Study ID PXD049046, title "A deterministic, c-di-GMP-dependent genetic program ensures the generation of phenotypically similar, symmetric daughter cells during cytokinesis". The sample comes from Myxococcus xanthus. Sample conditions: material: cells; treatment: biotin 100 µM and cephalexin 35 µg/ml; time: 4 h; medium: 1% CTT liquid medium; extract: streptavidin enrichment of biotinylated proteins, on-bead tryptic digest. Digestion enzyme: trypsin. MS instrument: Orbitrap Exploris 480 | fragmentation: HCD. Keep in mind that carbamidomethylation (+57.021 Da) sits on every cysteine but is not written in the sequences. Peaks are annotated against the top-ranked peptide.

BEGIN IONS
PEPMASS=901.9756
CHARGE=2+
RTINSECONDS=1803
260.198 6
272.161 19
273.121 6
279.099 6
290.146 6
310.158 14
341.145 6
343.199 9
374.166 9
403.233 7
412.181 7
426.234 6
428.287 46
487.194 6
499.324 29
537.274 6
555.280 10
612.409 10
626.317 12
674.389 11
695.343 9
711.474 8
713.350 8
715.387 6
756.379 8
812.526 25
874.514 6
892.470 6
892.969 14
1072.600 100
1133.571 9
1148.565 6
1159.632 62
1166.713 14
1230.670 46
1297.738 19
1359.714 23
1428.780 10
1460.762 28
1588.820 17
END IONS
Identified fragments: 290.146 = y_2; 403.233 = y_3; 674.389 = y_6; 1072.600 = y_10; 1159.632 = y_11; 1230.670 = y_12; 1359.714 = y_13; 1460.762 = y_14; 1588.820 = y_16; 272.161 = b_3; 343.199 = b_4; 273.121 = y_2-17; 426.234 = b_5-18; 555.280 = b_6-18; 626.317 = b_7-18; 713.350 = b_8-18; 892.969 = parent-18^2
Assignment: TIGATEASPTSLSALLDR (99%)
Explained intensity: 59% | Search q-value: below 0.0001 | Source protein: Uncharacterized protein (MXAN_7136, Q1CWH4) | Organism: Myxococcus xanthus | Neutral mass: 1801.937 Da